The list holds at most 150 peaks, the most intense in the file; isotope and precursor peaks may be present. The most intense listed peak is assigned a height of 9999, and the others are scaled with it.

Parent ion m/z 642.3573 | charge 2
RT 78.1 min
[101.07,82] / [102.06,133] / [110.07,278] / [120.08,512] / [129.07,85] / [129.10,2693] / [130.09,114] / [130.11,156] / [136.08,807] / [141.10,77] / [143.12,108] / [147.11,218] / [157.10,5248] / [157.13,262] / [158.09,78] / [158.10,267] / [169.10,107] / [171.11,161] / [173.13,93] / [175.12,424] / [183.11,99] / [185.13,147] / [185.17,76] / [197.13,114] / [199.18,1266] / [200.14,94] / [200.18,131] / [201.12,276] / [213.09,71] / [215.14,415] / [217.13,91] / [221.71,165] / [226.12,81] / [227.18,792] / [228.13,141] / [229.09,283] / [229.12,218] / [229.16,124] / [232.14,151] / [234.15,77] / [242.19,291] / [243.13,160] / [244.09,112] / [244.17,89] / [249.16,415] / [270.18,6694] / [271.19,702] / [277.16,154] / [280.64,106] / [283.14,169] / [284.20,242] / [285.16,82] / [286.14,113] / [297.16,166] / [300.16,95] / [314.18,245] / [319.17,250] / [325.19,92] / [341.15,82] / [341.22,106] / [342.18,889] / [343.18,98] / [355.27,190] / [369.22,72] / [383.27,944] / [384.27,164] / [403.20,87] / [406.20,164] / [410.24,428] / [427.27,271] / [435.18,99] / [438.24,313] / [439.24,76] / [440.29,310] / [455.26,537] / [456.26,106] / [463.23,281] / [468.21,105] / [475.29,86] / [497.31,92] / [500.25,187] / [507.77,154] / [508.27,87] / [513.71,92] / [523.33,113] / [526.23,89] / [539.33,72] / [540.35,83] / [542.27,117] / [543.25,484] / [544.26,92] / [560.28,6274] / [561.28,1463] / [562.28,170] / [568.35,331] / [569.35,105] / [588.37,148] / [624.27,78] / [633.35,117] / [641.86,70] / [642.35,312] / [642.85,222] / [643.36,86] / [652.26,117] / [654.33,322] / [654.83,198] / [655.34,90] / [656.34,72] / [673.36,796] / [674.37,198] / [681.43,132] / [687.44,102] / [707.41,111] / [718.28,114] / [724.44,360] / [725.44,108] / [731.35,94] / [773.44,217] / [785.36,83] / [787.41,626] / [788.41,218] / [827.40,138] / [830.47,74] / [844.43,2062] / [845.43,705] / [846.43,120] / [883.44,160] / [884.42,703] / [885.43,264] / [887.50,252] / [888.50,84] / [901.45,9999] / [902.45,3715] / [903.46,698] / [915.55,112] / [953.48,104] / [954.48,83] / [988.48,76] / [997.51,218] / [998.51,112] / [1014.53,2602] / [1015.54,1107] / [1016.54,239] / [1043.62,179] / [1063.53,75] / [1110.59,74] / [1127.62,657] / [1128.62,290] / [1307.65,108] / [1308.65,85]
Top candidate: [+43.0058]-ILIGGNLPGSSGR
Conf.: very high, 99%
Mods: carbamylation on the N-terminus
Elemental formula: C54H94N18O18
Precursor error: +0.5 ppm
Explained intensity: 81%
Backbone bonds with an ion: 12 of 12
Source protein: Protein-arginine deiminase type-3 (PADI3, Q9ULW8)
Protein's organism: Homo sapiens
Precursor neutral mass: 1282.700 Da
Stretches of unproven order: none
Matched peaks: 901.45 = y10, 270.18 = b2, 560.28 = y6, 157.10 = b1, 902.45 = y10+i, 129.10 = a1, 1014.53 = y11, 844.43 = y9, 561.28 = y6+i, 199.18 = int(LI-CO), 1015.54 = y11+i, 383.27 = b3, 342.18 = int(IGGN), 673.36 = y7, 227.18 = int(LI), 845.43 = y9+i, 884.42 = y10-NH3, 271.19 = b2+i, 903.46 = y10+2i, 1127.62 = y12, 787.41 = y8, 543.25 = y6-NH3, 175.12 = y1, 724.44 = b7, 440.29 = b4, 242.19 = a2, 1128.62 = y12+i, 229.09 = int(GGN), 463.23 = y5, 158.10 = b1+i, 885.43 = y10-NH3+i, 319.17 = y3, 284.20 = int(LIG), 1016.54 = y11+2i, 997.51 = y11-NH3, 788.41 = y8+i, 674.37 = y7+i, 355.27 = a3, 562.28 = y6+2i, 384.27 = b3+i, 406.20 = y4, 171.11 = int(IG), 883.44 = y10-H2O, 130.11 = a1+i, 507.77 = y11^2, 232.14 = y2, 228.13 = int(NL), 827.40 = y9-NH3, 200.18 = int(LI-CO)+i, 846.43 = y9+2i, 542.27 = y6-H2O, 633.35 = precursor-H2O^2, 998.51 = y11-NH3+i, 707.41 = b7-NH3, 143.12 = int(IG-CO), 725.44 = b7+i, 341.22 = int(LIGG), 280.64 = y6^2, 343.18 = int(IGGN)+i, 200.14 = int(NL-CO), 497.31 = b5, 544.26 = y6-NH3+i, 325.19 = int(NLP), 508.27 = y11^2+i, 285.16 = int(GNL), 158.09 = y1-NH3, 1110.59 = y12-NH3

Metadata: Sampled organism(s): Homo sapiens. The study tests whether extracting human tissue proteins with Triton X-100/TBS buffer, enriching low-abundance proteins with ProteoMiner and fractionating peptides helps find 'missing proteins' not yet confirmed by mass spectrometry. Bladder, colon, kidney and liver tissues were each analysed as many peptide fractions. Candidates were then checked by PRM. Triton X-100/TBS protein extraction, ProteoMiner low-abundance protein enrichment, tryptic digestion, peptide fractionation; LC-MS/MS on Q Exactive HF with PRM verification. Experimental condition: material: bladder tissue; method: LC-MS/MS, Q Exactive HF. Protease used: trypsin. Precursors were fragmented using HCD.